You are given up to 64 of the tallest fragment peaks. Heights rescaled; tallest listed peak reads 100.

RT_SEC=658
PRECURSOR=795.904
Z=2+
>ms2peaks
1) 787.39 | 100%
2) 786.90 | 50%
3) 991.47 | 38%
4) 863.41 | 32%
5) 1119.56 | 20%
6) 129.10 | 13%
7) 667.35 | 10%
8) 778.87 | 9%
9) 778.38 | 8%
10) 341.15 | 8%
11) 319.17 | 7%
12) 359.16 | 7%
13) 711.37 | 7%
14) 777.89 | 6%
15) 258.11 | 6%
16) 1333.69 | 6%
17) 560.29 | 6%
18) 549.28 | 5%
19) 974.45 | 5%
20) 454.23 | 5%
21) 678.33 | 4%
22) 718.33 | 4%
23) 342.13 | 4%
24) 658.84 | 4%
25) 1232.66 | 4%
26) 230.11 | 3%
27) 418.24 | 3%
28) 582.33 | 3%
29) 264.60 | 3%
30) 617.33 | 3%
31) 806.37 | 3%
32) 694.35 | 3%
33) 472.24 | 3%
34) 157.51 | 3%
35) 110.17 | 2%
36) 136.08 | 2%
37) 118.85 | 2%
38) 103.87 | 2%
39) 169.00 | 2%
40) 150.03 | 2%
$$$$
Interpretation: QETLKQGQEMVGSR [0.99]
Formula: C64H111N21O24S; Cleavages seen: 9 of 13; Protein: Protein RecA (recA, A0A8S0WQA3)
Annotated peaks:
319.17 y3
418.24 y4
549.28 y5
678.33 y6
863.41 y8
991.47 y9
1119.56 y10
560.29 y10++
1232.66 y11
1333.69 y12
667.35 y12++
258.11 b2
359.16 b3
472.24 b4
974.45 y9-NH3
658.84 y12-NH3++
341.15 b3-H2O
342.13 b3-NH3
454.23 b4-H2O
582.33 b5-H2O
711.37 b6-NH3
230.11 a2
786.90 precursor-H2O++
787.39 precursor-NH3++

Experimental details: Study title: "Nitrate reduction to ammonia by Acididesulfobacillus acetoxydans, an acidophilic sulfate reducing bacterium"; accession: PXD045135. The sample derives from Acididesulfobacillus acetoxydans. Acididesulfobacillus acetoxydans, an acidophilic sulfate reducer, was grown with nitrate or sulfate as electron acceptor to find enzymes of dissimilatory nitrate reduction to ammonium. Comparative proteomics of four biological replicates per condition was performed. Conditions of this sample: strain: DSM 29876; material: cells; medium: anoxic basal medium with glycerol and yeast extract; time: mid-exponential phase; treatment: nitrate as electron acceptor (20 mM nitrate). For digestion, trypsin was used. Spectra from Orbitrap Exploris 480, fragmentation method HCD.